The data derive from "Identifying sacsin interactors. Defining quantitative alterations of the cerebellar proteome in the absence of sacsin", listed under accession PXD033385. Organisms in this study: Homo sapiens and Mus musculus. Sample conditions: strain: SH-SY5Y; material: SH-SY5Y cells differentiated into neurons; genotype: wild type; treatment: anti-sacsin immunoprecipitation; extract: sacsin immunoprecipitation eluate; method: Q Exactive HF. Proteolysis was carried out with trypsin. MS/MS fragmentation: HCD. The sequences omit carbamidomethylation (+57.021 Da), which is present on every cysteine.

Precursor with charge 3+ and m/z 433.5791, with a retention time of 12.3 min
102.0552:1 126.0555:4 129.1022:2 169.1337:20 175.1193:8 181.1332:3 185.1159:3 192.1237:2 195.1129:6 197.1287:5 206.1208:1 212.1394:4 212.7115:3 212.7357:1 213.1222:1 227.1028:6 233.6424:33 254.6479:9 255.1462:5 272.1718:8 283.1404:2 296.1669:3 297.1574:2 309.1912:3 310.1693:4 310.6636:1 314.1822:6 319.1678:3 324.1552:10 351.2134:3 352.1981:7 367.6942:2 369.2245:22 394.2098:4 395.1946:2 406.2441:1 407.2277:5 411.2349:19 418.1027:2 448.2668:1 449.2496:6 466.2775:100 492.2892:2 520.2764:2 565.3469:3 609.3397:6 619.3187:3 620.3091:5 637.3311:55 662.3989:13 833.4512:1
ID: KNAPPEPVPPPR - 0.99
Monoisotopic mass: 1297.7143 Da | Mass error: +0.9 ppm | Cleavages seen: 9 of 11 | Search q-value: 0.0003 | Neutral mass: 1297.715 Da | Residues whose order the peaks leave open: K1-A3
Identified fragments: y1 = 175.1193; y2 = 272.1718; y3 = 369.2245; y3++ = 185.1159; y4 = 466.2775; y4++ = 233.6424; y5 = 565.3469; y6 = 662.3989; b3 = 314.1822; b4 = 411.2349; b4++ = 206.1208; b5++ = 254.6479; b6 = 637.3311; b6++ = 319.1678; b7++ = 367.6942; b8 = 833.4512; y2-NH3 = 255.1462; y3-H2O = 351.2134; y3-NH3 = 352.1981; y4-H2O = 448.2668; y4-NH3 = 449.2496; b3-NH3 = 297.1574; b4-NH3 = 394.2098; b6-H2O = 619.3187; b6-NH3 = 620.3091; a6 = 609.3397; int. PV-CO = 169.1337; int. PP = 195.1129; int. PV = 197.1287; int. PE = 227.1028; int. NAP = 283.1404; int. PPE = 324.1552; int. APPE = 395.1946; int. PPEPV = 520.2764; immonium E = 102.0552